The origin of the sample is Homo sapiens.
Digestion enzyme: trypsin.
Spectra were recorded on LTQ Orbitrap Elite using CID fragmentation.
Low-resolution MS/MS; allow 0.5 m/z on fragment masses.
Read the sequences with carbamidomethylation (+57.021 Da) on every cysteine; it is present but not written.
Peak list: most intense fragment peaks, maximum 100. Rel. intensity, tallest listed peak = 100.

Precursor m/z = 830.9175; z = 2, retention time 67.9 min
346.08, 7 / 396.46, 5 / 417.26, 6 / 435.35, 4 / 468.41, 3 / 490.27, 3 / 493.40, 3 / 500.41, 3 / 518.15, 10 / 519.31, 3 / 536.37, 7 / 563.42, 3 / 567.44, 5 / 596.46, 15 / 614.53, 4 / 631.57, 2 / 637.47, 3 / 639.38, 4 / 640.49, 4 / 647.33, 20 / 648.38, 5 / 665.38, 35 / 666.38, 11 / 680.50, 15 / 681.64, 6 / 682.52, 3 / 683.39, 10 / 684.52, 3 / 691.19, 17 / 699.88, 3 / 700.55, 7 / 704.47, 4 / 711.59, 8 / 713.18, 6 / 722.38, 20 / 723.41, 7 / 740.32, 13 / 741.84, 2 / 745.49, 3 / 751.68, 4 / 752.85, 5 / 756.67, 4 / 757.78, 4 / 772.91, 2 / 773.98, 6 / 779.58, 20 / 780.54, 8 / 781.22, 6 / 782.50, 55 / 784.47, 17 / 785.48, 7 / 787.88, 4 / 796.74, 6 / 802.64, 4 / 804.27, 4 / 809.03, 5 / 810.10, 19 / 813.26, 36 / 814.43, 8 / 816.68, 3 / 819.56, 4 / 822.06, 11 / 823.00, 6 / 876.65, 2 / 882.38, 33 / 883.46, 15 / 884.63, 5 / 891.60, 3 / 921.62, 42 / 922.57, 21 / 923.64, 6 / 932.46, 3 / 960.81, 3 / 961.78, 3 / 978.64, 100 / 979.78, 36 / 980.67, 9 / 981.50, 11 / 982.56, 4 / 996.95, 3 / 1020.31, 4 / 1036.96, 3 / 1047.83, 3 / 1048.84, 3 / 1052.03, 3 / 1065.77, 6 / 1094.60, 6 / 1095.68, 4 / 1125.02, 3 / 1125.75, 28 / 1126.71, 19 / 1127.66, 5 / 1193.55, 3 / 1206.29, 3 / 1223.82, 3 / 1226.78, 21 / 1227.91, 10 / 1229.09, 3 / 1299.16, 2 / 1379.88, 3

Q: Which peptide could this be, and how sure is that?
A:
1. DFTATFGPLDSLNTR[+6.0201] - 99%

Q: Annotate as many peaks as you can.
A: y3 = 396.46; b4-H2O = 417.26; b4 = 435.35; b5 = 536.37; y5 = 596.46; b6-H2O = 665.38; b6-H2O 13C = 666.38; b6 = 683.39; b6 13C = 684.52; y13-H2O++ = 691.19; y6 = 711.59; b7-H2O = 722.38; b7-H2O 13C = 723.41; b7 = 740.32; b8-H2O = 819.56; precursor-H2O++ = 822.06; y8 = 921.62; y8 13C = 922.57; b9-H2O = 932.46; y9 = 978.64; y9 13C = 979.78; y10 = 1125.75; y10 13C = 1126.71; y11 = 1226.78; y11 13C = 1227.91; b13 = 1379.88

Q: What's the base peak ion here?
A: m/z 978.64, ion y9, the last 9 residues (GPLDSLNTR), charge 1+.

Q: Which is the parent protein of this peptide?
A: Pyruvate carboxylase, mitochondrial (PC, P11498), residues 1022 to 1036.

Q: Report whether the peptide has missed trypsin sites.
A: It has none.

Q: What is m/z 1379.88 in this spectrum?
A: Peak at m/z 1379.88, assigned b13: the first 13 residues (DFTATFGPLDSLN), charge 1+.